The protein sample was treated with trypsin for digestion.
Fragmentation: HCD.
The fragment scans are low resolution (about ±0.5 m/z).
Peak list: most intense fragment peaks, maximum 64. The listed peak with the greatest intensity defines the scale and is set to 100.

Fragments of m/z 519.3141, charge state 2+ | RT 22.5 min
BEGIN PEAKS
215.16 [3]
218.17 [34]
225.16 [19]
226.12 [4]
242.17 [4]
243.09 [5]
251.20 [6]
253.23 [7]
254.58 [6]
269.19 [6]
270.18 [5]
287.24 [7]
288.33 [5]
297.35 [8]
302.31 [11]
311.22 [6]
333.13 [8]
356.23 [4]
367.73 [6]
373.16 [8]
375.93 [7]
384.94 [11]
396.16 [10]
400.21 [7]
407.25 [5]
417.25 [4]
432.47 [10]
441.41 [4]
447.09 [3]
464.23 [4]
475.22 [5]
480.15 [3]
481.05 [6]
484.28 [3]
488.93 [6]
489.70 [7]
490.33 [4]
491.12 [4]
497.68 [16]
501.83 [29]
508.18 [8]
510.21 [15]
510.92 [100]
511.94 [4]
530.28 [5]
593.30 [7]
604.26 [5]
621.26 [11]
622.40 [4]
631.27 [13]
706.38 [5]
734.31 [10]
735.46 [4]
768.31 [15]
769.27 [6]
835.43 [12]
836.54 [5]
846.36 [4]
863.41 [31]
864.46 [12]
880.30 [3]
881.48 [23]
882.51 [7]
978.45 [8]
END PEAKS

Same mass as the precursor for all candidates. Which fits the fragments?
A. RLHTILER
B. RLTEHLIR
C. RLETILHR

A: RLHTILER.

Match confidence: almost certain, 99%
Peak assignments: 242.17 -> a2; 384.94 -> y6++; 400.21 -> y3-NH3; 407.25 -> b3; 417.25 -> y3; 508.18 -> b4; 510.21 -> precursor-H2O++; 530.28 -> y4; 593.30 -> a5; 604.26 -> b5-NH3; 621.26 -> b5; 622.40 -> b5 isotope; 631.27 -> y5; 706.38 -> a6; 734.31 -> b6; 735.46 -> b6 isotope; 768.31 -> y6; 769.27 -> y6 isotope; 835.43 -> a7; 846.36 -> b7-NH3; 863.41 -> b7; 864.46 -> b7 isotope; 881.48 -> y7; 882.51 -> y7 isotope